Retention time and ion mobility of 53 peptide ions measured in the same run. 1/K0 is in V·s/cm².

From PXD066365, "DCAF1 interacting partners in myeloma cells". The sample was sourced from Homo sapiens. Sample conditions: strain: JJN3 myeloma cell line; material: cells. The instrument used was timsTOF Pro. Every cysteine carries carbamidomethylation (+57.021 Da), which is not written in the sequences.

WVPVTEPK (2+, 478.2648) RT 51.3 min; 1/K0 = 0.816
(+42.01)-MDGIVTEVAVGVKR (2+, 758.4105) RT 94.2 min; 1/K0 = 1.034
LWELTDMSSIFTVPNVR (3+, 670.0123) RT 112.5 min; 1/K0 = 0.907
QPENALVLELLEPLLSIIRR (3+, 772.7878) RT 118.9 min; 1/K0 = 1.001
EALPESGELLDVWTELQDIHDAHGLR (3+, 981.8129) RT 108.3 min; 1/K0 = 1.127
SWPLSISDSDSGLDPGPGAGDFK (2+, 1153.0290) RT 97.0 min; 1/K0 = 1.209
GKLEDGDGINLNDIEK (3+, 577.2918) RT 68.0 min; 1/K0 = 0.808
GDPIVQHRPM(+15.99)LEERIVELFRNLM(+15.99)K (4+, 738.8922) RT 104.0 min; 1/K0 = 0.936
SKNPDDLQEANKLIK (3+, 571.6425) RT 48.6 min; 1/K0 = 0.847
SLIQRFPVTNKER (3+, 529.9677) RT 48.4 min; 1/K0 = 0.802
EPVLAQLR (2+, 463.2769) RT 56.7 min; 1/K0 = 0.808
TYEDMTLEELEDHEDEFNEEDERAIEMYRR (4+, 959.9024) RT 97.0 min; 1/K0 = 1.087
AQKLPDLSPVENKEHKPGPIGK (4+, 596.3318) RT 49.4 min; 1/K0 = 0.828
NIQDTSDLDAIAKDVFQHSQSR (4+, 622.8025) RT 92.4 min; 1/K0 = 0.860
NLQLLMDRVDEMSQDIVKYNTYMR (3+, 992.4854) RT 109.4 min; 1/K0 = 1.065
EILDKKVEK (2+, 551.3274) RT 12.7 min; 1/K0 = 0.866
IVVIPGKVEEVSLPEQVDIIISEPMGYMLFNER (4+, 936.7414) RT 115.9 min; 1/K0 = 1.131
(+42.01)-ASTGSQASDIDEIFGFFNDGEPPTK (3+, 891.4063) RT 114.8 min; 1/K0 = 1.084
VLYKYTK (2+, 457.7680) RT 40.4 min; 1/K0 = 0.806
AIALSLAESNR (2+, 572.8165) RT 60.8 min; 1/K0 = 0.892
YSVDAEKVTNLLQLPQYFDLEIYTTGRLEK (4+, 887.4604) RT 111.1 min; 1/K0 = 1.052
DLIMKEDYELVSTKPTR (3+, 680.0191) RT 73.7 min; 1/K0 = 0.922
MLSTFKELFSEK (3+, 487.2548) RT 84.7 min; 1/K0 = 0.797
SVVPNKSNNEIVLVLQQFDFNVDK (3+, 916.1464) RT 107.9 min; 1/K0 = 0.997
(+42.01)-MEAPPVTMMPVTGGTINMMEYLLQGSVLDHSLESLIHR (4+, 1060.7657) RT 118.9 min; 1/K0 = 1.186
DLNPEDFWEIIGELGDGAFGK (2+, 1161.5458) RT 119.0 min; 1/K0 = 1.217
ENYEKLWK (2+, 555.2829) RT 59.8 min; 1/K0 = 0.870
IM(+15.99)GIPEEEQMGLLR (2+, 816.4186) RT 85.7 min; 1/K0 = 1.022
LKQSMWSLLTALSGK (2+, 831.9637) RT 101.3 min; 1/K0 = 1.094
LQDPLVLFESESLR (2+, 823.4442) RT 105.3 min; 1/K0 = 1.072
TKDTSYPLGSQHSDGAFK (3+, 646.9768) RT 42.1 min; 1/K0 = 0.843
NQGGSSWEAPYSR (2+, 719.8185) RT 50.4 min; 1/K0 = 0.926
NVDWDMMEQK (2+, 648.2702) RT 71.2 min; 1/K0 = 0.906
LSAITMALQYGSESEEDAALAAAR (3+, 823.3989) RT 104.5 min; 1/K0 = 1.051
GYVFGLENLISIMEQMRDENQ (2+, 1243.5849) RT 118.6 min; 1/K0 = 1.277
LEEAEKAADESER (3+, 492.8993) RT 32.0 min; 1/K0 = 0.776
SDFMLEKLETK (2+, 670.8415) RT 68.0 min; 1/K0 = 0.947
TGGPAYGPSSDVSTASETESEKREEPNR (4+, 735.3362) RT 46.2 min; 1/K0 = 0.919
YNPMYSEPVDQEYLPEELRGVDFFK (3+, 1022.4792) RT 105.8 min; 1/K0 = 1.052
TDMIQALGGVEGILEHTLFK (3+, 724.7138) RT 117.3 min; 1/K0 = 0.974
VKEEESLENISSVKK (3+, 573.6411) RT 43.6 min; 1/K0 = 0.819
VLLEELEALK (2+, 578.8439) RT 93.9 min; 1/K0 = 0.928
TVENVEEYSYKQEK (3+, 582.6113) RT 44.5 min; 1/K0 = 0.842
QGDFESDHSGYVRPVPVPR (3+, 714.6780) RT 57.9 min; 1/K0 = 0.910
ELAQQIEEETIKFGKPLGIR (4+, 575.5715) RT 94.9 min; 1/K0 = 0.876
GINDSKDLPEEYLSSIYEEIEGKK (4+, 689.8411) RT 106.4 min; 1/K0 = 0.857
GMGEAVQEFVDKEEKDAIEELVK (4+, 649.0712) RT 108.2 min; 1/K0 = 0.923
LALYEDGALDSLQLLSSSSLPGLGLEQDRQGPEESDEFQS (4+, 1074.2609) RT 114.1 min; 1/K0 = 1.138
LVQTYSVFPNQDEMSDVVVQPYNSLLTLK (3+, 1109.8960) RT 110.4 min; 1/K0 = 1.099
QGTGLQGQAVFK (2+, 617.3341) RT 51.4 min; 1/K0 = 0.910
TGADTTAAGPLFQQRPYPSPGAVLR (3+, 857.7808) RT 85.6 min; 1/K0 = 0.936
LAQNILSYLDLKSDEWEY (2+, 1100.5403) RT 110.4 min; 1/K0 = 1.189
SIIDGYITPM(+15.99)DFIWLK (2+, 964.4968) RT 101.6 min; 1/K0 = 1.135